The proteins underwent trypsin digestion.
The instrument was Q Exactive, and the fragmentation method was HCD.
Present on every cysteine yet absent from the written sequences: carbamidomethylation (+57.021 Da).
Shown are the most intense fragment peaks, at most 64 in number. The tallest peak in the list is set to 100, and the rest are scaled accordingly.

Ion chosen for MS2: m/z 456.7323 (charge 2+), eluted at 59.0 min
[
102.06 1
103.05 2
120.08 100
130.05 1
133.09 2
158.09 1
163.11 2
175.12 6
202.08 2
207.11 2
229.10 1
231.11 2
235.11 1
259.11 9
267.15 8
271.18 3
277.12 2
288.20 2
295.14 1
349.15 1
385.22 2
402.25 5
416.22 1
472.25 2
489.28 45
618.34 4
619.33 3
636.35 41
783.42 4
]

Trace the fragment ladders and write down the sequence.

The precursor appears at m/z 456.7323 with charge 2+; its neutral mass is 911.450 Da.

y ladder, starting at 19.018 for water plus a proton, read from the C-terminus:
y1 175.12: +156.10 = R
y2 288.20: +113.08 = L/I
y3 402.25: +114.05 = N
y4 489.28: +87.03 = S
y5 636.35: +147.07 = F
y6 783.42: +147.07 = F
Whole peptide (MH+) minus the last y ion: 129.04 = perhaps E

Here is the b series, read from the N-terminus and starting from a proton (1.007):
b1 130.05: +129.04 = perhaps E
b2 277.12: +147.07 = F

What the steps support is {129.04}FFSNLR; they leave the rest open. Read L as L or I.

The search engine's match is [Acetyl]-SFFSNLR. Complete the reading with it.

129.04 = [Acetyl]-S (calculated 129.043)
Whole peptide: calculated 911.450 Da, measured 911.450.

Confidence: 99%
Peak identities:
  120.08 Imm-F
  489.28 y4
  636.35 y5
  259.11 b2-H2O
  267.15 int. FF-CO
  175.12 y1
  402.25 y3
  783.42 y6
  618.34 y5-H2O
  619.33 y5-NH3
  271.18 y2-NH3
  202.08 int. SN
  472.25 y4-NH3
  288.20 y2
  207.11 int. FS-CO
  277.12 b2
  385.22 y3-NH3
  158.09 y1-NH3
  349.15 int. FSN
  102.06 a1
  130.05 b1
  235.11 int. FS
  295.14 int. FF